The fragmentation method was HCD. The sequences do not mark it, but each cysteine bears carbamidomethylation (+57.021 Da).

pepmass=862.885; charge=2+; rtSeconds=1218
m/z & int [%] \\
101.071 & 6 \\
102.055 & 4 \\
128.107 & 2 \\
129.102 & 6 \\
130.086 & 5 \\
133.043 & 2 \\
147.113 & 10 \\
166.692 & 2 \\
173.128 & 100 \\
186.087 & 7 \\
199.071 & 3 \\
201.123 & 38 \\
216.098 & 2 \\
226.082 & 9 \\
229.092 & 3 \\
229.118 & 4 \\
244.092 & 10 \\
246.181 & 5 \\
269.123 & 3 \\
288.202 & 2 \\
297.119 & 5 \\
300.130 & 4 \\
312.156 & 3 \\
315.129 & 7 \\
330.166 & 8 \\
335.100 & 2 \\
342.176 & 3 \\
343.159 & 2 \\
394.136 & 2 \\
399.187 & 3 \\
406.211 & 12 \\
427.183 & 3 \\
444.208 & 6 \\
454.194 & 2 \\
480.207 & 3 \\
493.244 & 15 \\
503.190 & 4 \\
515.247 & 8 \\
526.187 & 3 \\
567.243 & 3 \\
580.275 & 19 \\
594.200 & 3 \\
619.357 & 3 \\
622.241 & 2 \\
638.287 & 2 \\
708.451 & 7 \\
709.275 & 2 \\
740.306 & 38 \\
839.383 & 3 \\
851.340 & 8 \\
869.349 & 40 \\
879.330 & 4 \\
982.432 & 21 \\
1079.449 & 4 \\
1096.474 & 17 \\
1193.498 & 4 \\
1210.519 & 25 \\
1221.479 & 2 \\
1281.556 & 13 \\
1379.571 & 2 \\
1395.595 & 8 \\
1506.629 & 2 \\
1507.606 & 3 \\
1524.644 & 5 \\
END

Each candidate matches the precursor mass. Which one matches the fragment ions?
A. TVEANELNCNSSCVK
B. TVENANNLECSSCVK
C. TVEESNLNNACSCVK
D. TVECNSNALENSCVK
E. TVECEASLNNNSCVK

B = TVENANNLECSSCVK.

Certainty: secure
Annotation:
Imm-E 102.055
y1-H2O 129.102
y1-NH3 130.086
Imm-C(cam) 133.043
y1 147.113
a2 173.128
NA internal 186.087
b2 201.123
EN-CO internal 216.098
EN-H2O internal 226.082
NN internal 229.092
VE internal 229.118
EN internal 244.092
y2 246.181
ENA-H2O internal 297.119
NAN internal 300.130
b3-H2O 312.156
ENA internal 315.129
b3 330.166
CSS internal 335.100
NNL internal 342.176
VEN internal 343.159
y3 406.211
b4-NH3 427.183
b4 444.208
y4 493.244
b5 515.247
y5 580.275
y6 740.306
b8-NH3 839.383
y7-H2O 851.340
y7 869.349
y8 982.432
y9-NH3 1079.449
y9 1096.474
y10-NH3 1193.498
y10 1210.519
y11 1281.556
y12 1395.595
y13-H2O 1506.629
y13-NH3 1507.606
y13 1524.644